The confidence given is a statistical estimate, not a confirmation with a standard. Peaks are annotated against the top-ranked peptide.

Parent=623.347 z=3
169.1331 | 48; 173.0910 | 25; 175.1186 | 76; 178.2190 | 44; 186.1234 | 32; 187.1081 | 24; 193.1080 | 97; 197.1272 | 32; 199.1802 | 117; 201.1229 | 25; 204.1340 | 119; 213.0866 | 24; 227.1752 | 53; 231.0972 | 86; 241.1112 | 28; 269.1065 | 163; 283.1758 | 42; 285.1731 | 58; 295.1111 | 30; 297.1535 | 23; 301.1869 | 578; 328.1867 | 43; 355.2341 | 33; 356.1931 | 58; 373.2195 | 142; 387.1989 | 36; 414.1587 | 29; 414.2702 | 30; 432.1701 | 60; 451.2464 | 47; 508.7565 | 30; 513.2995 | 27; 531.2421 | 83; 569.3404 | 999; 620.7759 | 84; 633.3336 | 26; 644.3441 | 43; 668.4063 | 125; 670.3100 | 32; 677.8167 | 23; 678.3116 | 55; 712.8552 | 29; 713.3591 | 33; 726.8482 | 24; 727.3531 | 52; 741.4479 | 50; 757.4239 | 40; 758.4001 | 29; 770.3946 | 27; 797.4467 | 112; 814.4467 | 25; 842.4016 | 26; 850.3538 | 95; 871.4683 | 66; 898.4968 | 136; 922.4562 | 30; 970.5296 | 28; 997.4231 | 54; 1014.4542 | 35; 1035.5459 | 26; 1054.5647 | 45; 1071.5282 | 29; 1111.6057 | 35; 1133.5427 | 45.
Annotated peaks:
m/z 169.1331: internal VP-CO
m/z 175.1186: y1
m/z 197.1272: internal VP
m/z 199.1802: a2
m/z 201.1229: internal VT
m/z 213.0866: internal TE-H2O
m/z 227.1752: b2
m/z 231.0972: internal TE
m/z 285.1731: y5++
m/z 355.2341: b3
m/z 356.1931: y3-NH3
m/z 373.2195: y3
m/z 513.2995: b5
m/z 569.3404: y5
m/z 644.3441: b6
m/z 668.4063: y6
m/z 757.4239: b7
m/z 797.4467: y7
m/z 814.4467: b8
m/z 871.4683: b9
m/z 898.4968: y8
m/z 970.5296: b10
m/z 1054.5647: b11-NH3
m/z 1111.6057: y11
Ranking:
1) LIQSAMLGGVTEVPVPTR - confident
Modified residues: none
Elemental formula: C82H142N22O25S
Monoisotopic mass: 1867.0237 Da
Explained intensity: 51%
Bond coverage: 13 of 17
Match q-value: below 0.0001
Protein: Electrogenic sodium bicarbonate cotransporter 4 (SLC4A5, Q9BY07)
Protein's organism: Homo sapiens
Measured neutral mass: 1867.019 Da
Residues whose order the peaks leave open: S4-A5, P14-V15, P16-T17
Probable second peptide in the scan: HMYVFGDFKDVLIPGK (3+, m/z 622.66): y2 204.1340, b2 269.1065, y3 301.1869, y4 414.2702, b3 432.1701, y7 741.4479, b7 850.3538, b8 997.4231

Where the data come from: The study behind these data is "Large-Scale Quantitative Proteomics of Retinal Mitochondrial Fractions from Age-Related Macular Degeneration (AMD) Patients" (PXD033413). The sample was sourced from Homo sapiens. Cleavage enzyme: trypsin. Instrument | Orbitrap Fusion Lumos.